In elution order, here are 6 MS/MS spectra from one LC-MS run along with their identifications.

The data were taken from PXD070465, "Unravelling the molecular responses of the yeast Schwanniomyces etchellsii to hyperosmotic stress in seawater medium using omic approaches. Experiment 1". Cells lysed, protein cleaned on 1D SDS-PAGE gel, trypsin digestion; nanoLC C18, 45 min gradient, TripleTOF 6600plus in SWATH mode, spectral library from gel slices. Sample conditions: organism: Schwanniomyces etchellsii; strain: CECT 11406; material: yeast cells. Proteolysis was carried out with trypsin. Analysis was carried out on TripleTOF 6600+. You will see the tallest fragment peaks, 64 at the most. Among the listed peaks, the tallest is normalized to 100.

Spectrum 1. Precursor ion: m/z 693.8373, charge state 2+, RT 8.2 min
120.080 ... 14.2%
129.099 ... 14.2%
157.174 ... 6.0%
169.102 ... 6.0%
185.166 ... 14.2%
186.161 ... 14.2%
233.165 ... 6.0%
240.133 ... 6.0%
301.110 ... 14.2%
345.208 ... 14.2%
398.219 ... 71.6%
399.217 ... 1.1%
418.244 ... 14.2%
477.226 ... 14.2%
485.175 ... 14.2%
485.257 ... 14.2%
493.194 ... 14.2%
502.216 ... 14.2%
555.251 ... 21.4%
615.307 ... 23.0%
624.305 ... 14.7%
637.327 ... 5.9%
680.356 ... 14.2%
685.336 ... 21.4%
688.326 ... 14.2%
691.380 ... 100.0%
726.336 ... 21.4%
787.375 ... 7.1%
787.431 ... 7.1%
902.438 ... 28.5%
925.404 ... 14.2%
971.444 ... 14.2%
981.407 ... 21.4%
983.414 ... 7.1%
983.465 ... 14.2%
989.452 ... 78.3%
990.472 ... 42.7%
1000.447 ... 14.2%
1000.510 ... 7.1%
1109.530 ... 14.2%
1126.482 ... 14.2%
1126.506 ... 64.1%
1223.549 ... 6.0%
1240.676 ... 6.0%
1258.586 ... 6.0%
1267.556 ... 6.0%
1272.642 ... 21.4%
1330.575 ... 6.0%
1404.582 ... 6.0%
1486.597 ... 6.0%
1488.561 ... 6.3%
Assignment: FLHSDYYGKEK [0.90]
Interpreted peaks: y7 = 902.438, y8 = 989.452, y9 = 1126.506, b3 = 398.219, b4 = 485.257, b8 = 983.414, y8-H2O = 971.444, y9-NH3++ = 555.251, b10-NH3 = 1223.549, a2 = 233.165, prec-NH3++ = 685.336, Imm-F = 120.080

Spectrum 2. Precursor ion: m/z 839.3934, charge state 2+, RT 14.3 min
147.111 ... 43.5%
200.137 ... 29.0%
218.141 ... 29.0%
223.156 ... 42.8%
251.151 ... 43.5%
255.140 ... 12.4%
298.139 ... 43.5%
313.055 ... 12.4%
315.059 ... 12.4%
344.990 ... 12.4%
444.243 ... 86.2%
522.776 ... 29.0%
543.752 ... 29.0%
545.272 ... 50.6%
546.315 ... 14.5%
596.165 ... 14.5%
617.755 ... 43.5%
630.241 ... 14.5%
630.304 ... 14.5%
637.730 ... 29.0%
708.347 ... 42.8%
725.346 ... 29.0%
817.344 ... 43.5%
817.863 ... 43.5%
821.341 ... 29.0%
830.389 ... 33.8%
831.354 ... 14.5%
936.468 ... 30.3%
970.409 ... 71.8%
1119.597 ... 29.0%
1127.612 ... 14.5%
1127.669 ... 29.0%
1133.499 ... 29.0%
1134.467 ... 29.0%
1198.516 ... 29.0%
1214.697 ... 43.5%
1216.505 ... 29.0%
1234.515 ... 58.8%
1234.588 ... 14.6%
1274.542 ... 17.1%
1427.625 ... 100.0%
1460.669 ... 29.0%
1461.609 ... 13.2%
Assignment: HLETC[Carbamidomethyl]TLDYTPEAK [0.90]
Interpreted peaks: y1 = 147.111, y4 = 444.243, y6 = 708.347, y8 = 936.468, y12 = 1427.625, b2 = 251.151, b8 = 970.409, b9 = 1133.499, b10 = 1234.515, y2-H2O = 200.137, b10-H2O = 1216.505, a2 = 223.156, prec-H2O++ = 830.389, int PEA = 298.139

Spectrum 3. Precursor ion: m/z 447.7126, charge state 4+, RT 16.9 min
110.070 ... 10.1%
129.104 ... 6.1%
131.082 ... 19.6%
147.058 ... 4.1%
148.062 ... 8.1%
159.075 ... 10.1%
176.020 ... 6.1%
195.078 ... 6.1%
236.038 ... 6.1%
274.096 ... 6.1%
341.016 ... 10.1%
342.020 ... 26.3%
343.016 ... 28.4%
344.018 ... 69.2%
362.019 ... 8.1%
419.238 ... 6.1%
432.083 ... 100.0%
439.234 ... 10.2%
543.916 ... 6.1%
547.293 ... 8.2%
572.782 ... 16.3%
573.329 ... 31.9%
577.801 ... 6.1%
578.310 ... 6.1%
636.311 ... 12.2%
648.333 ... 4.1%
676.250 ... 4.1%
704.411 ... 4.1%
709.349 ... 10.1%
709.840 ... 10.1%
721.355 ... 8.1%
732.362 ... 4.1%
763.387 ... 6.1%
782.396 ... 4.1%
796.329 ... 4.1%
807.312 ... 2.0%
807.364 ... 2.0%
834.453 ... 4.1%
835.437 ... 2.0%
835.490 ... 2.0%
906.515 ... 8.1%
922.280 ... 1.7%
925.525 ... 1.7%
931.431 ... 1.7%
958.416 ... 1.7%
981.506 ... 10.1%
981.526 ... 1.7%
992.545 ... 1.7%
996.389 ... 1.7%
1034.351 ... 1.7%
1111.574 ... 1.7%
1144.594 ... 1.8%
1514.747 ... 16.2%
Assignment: SADPC[Carbamidomethyl]LYFIHGGHTGR [0.90]
Interpreted peaks: y7 = 721.355, y9 = 981.506, y10++ = 572.782, y12++ = 709.349, y13 = 1514.747, y14+++ = 543.916, b2 = 159.075, b15++ = 807.364, a2 = 131.082, Imm-H = 110.070

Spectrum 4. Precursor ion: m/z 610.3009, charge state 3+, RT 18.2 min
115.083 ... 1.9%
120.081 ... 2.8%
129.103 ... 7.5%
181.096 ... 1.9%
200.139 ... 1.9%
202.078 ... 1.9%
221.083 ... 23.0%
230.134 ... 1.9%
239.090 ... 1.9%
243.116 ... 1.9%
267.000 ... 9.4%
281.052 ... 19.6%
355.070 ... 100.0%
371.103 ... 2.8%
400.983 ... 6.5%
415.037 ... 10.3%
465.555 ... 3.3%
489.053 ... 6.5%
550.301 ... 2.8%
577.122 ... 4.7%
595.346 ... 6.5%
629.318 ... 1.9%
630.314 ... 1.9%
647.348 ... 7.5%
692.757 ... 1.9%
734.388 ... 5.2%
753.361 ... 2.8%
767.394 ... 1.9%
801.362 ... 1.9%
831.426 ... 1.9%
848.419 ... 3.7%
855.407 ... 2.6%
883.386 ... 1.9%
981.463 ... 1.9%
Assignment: YKPYQDSVNSPFIDR [0.90]
Interpreted peaks: y4 = 550.301, y5 = 647.348, y6 = 734.388, y7 = 848.419, b8 = 981.463, y5-NH3 = 630.314, Imm-F = 120.081

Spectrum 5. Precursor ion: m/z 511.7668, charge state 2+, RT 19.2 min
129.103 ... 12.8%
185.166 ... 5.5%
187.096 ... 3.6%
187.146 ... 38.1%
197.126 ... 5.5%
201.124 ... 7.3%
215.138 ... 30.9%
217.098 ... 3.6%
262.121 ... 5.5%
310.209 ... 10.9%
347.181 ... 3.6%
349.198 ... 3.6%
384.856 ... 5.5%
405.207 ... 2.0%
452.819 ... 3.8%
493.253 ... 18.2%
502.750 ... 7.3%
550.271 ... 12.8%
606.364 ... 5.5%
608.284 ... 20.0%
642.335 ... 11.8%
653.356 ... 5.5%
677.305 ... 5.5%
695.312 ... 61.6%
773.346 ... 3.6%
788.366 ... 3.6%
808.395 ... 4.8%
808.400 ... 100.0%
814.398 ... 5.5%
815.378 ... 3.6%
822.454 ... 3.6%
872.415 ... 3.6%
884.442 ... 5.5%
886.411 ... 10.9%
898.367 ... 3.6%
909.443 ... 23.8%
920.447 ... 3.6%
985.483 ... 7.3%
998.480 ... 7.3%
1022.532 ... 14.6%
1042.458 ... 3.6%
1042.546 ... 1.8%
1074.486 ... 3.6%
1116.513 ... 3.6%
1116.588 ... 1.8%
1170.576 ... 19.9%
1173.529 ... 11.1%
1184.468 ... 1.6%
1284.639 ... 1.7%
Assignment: LTLSDFNGR [0.99]
Interpreted peaks: y4 = 493.253, y5 = 608.284, y6 = 695.312, y7 = 808.395, y8 = 909.443, b2 = 215.138, y6-H2O = 677.305, b2-H2O = 197.126, b3-H2O = 310.209, a2 = 187.146, prec = 1022.532, int LS = 201.124, int FN = 262.121

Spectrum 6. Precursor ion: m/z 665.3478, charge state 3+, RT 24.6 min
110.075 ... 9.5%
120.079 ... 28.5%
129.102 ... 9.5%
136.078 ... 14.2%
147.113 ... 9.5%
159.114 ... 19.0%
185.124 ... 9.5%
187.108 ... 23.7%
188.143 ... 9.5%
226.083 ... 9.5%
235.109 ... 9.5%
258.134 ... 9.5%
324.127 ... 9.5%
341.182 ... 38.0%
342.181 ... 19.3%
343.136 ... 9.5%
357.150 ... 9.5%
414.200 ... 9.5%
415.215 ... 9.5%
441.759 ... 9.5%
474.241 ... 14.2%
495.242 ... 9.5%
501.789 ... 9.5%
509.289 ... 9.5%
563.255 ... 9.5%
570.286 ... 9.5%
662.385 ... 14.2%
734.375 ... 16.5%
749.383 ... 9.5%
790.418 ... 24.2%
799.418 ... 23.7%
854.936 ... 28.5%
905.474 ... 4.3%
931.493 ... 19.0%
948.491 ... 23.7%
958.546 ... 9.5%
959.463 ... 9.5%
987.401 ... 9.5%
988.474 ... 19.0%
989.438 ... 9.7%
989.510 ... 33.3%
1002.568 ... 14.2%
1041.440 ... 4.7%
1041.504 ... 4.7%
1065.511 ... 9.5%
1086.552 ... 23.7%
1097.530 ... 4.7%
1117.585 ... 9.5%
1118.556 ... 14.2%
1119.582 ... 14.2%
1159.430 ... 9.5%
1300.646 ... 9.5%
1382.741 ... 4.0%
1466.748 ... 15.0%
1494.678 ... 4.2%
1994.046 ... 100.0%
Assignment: VSVEIGKYGFDHPFASLK [0.90]
Interpreted peaks: y1 = 147.113, y6 = 662.385, y10 = 1118.556, y13 = 1466.748, y14++ = 790.418, y15++ = 854.936, b2 = 187.108, b4 = 415.215, y1-H2O = 129.102, a2 = 159.114, prec = 1994.046, Imm-F = 120.079, Imm-Y = 136.078